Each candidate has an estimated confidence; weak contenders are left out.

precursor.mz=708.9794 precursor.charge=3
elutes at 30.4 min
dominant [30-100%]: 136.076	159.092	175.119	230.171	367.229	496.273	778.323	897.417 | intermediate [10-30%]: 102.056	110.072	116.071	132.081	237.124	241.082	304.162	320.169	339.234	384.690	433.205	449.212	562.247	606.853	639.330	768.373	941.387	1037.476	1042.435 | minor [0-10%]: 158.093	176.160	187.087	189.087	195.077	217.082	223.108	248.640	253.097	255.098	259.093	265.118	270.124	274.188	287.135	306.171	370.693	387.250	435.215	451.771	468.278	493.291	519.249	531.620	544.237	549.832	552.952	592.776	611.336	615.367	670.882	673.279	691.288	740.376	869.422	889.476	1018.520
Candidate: (+229.16)-HEE(+14.02)EEWTYSEEEER
Chance of being right: 0.90
Calculated monoisotopic mass: 2123.9123 Da
Precursor mass error: +1.9 ppm
Intensity explained: 80%
Cleavages seen: 13 of 13
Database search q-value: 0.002
Organism: Mus musculus
Neutral mass: 2123.916 Da
Residues whose order the peaks leave open: none
Annotated peaks:
| m/z | ion |
|---|---|
| 175.119 | y1 |
| 304.162 | y2 |
| 433.205 | y3 |
| 562.247 | y4 |
| 691.288 | y5 |
| 778.323 | y6 |
| 941.387 | y7 |
| 1042.435 | y8 |
| 367.229 | b1 |
| 496.273 | b2 |
| 248.640 | b2^2 |
| 639.330 | b3 |
| 320.169 | b3^2 |
| 768.373 | b4 |
| 384.690 | b4^2 |
| 897.417 | b5 |
| 449.212 | b5^2 |
| 592.776 | b7^2 |
| 158.093 | y1-17 |
| 287.135 | y2-17 |
| 544.237 | y4-18 |
| 673.279 | y5-18 |
| 339.234 | a1 |
| 468.278 | a2 |
| 611.336 | a3 |
| 740.376 | a4 |
| 869.422 | a5 |
| 189.087 | int(SE-28) |
| 217.082 | int(SE) |
| 237.124 | int(TY-28) |
| 241.082 | int(EE-18) |
| 259.093 | int(EE) |
| 265.118 | int(TY) |
| 102.056 | immonium E |
| 110.072 | immonium H |
| 136.076 | immonium Y |
| 159.092 | immonium W |
| 230.171 | whole tag |

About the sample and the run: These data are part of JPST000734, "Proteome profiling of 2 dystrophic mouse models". Source organism: Mus musculus. The sample was digested using trypsin. Mass spectrometer: Q Exactive. Fragmentation method: HCD.